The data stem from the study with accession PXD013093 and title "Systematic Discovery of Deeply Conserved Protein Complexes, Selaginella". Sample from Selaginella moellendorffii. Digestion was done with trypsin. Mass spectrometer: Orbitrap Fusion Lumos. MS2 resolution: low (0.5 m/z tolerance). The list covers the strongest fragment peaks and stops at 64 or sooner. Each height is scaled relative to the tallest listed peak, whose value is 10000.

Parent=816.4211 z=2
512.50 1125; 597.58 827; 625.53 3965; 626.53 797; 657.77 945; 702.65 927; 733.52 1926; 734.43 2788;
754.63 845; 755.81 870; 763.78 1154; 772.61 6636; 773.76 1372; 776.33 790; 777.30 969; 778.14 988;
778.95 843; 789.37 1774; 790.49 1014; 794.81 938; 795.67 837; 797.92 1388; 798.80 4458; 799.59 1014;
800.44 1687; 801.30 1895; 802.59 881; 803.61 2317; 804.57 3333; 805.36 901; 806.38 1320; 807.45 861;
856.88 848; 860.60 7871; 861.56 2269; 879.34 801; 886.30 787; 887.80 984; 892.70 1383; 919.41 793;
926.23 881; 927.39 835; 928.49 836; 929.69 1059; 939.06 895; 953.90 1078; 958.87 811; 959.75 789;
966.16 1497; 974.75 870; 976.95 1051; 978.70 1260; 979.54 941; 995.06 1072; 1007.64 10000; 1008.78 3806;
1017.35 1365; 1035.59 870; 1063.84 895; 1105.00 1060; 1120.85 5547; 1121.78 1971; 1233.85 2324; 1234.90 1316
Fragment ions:
- y7+, 860.60
- y8+ +F, 1007.64
- y9+ +L, 1120.85
- y10+ +L, 1233.85
- y12++ +GL, 702.65
- b5+, 512.50
- b6+ +L, 625.53
- b7+ +F, 772.61
- b7-H2O+, 754.63
- a6+, 597.58
- b6+ iso1, 626.53
- b7+ iso1, 773.76
- y7+ iso1, 861.56
- y8+ iso1, 1008.78
- y9+ iso1, 1121.78
- y10+ iso1, 1234.90
Putative peptide: DIGLLLFPDWDEAK, 0.90
Mods: none
Monoisotopic mass: 1630.8243 Da
Mass error: +2.1 ppm
Observed mass: 1630.828 Da
Order taken from the database: D1-I2, G3-L4, P8-K14